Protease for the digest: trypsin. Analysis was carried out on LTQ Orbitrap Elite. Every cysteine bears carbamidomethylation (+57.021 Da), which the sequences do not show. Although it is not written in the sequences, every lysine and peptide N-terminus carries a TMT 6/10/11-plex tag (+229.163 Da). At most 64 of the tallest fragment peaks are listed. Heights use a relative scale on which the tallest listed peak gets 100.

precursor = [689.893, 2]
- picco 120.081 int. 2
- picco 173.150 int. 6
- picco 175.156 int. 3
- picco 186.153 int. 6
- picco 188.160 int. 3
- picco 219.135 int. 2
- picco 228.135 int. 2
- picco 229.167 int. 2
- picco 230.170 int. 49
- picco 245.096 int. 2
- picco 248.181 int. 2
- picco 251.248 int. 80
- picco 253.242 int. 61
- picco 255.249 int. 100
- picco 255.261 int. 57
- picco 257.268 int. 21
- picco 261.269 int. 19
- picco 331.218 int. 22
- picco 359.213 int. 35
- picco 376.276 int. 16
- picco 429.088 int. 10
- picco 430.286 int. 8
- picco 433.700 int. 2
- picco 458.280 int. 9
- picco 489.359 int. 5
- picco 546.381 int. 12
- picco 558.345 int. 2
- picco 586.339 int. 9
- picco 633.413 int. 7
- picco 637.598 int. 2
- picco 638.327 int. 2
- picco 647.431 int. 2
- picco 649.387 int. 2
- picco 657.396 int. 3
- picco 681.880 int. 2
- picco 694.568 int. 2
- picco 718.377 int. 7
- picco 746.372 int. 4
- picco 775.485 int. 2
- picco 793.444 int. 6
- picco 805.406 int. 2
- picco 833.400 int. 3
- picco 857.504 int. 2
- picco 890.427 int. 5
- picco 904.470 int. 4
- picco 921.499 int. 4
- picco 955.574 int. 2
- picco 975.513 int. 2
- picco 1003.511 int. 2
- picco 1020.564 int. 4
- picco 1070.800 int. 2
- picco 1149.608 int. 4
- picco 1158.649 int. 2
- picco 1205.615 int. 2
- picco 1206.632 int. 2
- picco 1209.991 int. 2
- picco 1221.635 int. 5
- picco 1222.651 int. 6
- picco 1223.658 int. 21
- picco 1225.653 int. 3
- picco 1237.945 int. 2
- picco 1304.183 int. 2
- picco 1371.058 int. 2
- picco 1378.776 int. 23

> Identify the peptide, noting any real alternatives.
EVQCSGLK (0.99)

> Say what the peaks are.
230.170 intact tag
359.213 b1
1378.776 prec
331.218 a1
376.276 y1
546.381 y3
458.280 b2
586.339 b3
430.286 a2
633.413 y4
718.377 a4
793.444 y5
890.427 b6
489.359 y2
746.372 b4
921.499 y6
1020.564 y7
904.470 y6-NH3
833.400 b5
1003.511 b7
558.345 a3
805.406 a5
975.513 a7

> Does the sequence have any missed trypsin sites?
No missed cleavages.

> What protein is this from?
Complement component C7 (A0A3Q2E5W8), residues 362 to 369.